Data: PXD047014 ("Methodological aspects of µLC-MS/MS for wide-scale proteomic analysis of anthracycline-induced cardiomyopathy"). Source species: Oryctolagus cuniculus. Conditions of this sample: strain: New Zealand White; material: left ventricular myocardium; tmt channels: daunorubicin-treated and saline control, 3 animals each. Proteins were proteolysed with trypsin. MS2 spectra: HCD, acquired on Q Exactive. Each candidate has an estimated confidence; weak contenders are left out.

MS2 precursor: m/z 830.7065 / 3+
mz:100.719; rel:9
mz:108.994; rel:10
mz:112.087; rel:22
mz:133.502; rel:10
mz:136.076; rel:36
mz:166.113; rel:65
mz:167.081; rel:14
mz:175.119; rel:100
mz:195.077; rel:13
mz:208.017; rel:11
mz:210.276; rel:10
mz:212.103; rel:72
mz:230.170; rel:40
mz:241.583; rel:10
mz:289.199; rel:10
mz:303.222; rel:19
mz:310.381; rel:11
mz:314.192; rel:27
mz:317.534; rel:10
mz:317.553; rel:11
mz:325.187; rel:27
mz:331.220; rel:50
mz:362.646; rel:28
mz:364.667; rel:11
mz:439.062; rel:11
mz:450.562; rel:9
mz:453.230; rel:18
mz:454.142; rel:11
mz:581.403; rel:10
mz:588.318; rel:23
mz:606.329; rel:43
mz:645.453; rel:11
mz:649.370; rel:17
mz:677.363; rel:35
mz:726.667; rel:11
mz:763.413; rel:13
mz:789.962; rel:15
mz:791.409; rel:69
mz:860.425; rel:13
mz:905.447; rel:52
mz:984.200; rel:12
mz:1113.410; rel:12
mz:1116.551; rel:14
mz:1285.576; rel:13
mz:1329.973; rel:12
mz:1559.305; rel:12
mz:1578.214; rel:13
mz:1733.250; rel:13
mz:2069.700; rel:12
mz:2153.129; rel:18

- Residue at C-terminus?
  That is arginine (R).

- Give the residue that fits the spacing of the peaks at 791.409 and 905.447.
  The gap comes to 114.038. The residue that fits is asparagine (N), residue mass 114.043.

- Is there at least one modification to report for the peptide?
  Yes. The peptide carries the following: a TMT 6/10/11-plex tag on the N-terminus and methylthio (MMTS) blocking on C16.

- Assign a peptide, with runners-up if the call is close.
  (tmt)-TTSSANNPNLMYQDEC(mmts)DRR
Certainty: almost certain
Not ruled out: none close

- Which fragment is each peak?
  112.087 is imm R-NH3 | 136.076 is imm Y | 166.113 is y2++ | 175.119 is y1+ | 212.103 is NP internal | 230.170 is whole tag | 303.222 is a1+ | 314.192 is y2-NH3+ | 325.187 is PNL internal | 331.220 is b1+ | 362.646 is y5++ | 588.318 is b4-H2O+ | 606.329 is b4+ | 649.370 is a5+ | 677.363 is b5+ | 763.413 is a6+ | 791.409 is b6+ | 905.447 is b7+ | 1113.410 is y8-NH3+ | 1116.551 is b9+

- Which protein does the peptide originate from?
  RNA helicase (DDX17, G1SMY1), residues 556 to 574.

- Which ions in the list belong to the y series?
  y1, y2 and y5.

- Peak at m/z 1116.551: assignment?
  m/z 1116.551 is b9+: the first 9 residues (TTSSANNPN), charge 1+.

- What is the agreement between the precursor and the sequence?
  Error +1.6 ppm vs. calculated m/z 830.7052.